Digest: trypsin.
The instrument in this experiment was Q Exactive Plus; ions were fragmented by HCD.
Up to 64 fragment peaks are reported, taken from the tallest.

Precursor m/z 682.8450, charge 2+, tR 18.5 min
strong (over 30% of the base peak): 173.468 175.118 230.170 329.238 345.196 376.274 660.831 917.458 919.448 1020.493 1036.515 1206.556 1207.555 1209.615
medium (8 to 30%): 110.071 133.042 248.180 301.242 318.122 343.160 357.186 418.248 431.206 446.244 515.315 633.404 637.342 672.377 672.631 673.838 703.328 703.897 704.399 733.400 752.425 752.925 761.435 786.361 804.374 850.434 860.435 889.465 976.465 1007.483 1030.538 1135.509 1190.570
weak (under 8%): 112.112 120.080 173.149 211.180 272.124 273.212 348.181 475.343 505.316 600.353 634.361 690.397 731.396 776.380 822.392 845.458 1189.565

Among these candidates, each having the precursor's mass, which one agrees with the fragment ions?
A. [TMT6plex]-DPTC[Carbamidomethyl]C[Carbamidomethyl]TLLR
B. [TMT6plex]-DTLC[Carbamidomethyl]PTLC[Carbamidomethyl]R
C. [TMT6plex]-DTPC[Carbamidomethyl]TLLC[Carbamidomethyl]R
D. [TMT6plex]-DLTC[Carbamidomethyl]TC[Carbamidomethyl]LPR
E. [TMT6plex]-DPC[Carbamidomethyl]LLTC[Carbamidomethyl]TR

C, namely [TMT6plex]-DTPC[Carbamidomethyl]TLLC[Carbamidomethyl]R. b and y ions that find a matching peak: 6 for A, 8 for B, 11 for C, 4 for D and 4 for E.

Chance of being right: 99%
Fragment ions: 133.042 -> imm(C(cam)), 175.118 -> y1, 230.170 -> intact tag, 318.122 -> y2-NH3, 345.196 -> b1, 418.248 -> a2, 431.206 -> y3-NH3, 446.244 -> b2, 673.838 -> prec-H2O²⁺, 703.328 -> b4, 776.380 -> a5, 786.361 -> b5-H2O, 804.374 -> b5, 822.392 -> y6, 889.465 -> a6, 917.458 -> b6, 919.448 -> y7, 1020.493 -> y8, 1030.538 -> b7, 1190.570 -> b8